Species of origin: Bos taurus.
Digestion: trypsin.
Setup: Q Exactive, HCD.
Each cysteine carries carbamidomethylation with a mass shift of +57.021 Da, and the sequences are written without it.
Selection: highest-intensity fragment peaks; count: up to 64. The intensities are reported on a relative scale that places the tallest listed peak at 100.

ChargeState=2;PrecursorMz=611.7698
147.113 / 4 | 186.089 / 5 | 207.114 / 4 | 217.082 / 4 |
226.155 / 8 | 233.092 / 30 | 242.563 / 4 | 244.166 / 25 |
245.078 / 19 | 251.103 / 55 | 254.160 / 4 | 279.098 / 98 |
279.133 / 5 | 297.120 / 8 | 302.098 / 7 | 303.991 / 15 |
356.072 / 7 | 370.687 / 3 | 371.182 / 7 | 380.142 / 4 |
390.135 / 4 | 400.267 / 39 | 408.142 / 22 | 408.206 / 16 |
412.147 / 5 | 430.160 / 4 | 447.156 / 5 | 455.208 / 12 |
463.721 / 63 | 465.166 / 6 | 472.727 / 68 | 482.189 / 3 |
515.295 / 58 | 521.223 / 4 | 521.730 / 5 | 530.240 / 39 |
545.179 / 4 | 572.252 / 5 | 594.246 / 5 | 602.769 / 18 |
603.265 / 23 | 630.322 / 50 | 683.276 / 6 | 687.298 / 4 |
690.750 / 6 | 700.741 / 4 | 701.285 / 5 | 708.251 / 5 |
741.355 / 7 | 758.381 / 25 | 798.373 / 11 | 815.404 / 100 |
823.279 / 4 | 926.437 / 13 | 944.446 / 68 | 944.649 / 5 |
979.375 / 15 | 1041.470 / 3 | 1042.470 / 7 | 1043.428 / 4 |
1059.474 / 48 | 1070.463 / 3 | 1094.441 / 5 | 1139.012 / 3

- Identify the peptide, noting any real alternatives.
  YDEGQDDRPK
Confidence: 99%

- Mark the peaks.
  147.113 → y1
244.166 → y2
400.267 → y3
515.295 → y4
630.322 → y5
758.381 → y6
815.404 → y7
408.206 → y7(2+)
944.446 → y8
472.727 → y8(2+)
1059.474 → y9
530.240 → y9(2+)
279.098 → b2
408.142 → b3
465.166 → b4
708.251 → b6
823.279 → b7
979.375 → b8
226.155 → y2-H2O
741.355 → y6-NH3
370.687 → y6-H2O(2+)
371.182 → y6-NH3(2+)
798.373 → y7-NH3
926.437 → y8-H2O
463.721 → y8-H2O(2+)
1041.470 → y9-H2O
521.730 → y9-NH3(2+)
390.135 → b3-H2O
447.156 → b4-H2O
251.103 → a2
380.142 → a3
602.769 → precursor-H2O(2+)
603.265 → precursor-NH3(2+)
186.089 → GQ internal
217.082 → DE-CO internal
245.078 → DE internal
254.160 → RP internal
302.098 → DEG internal
430.160 → DEGQ internal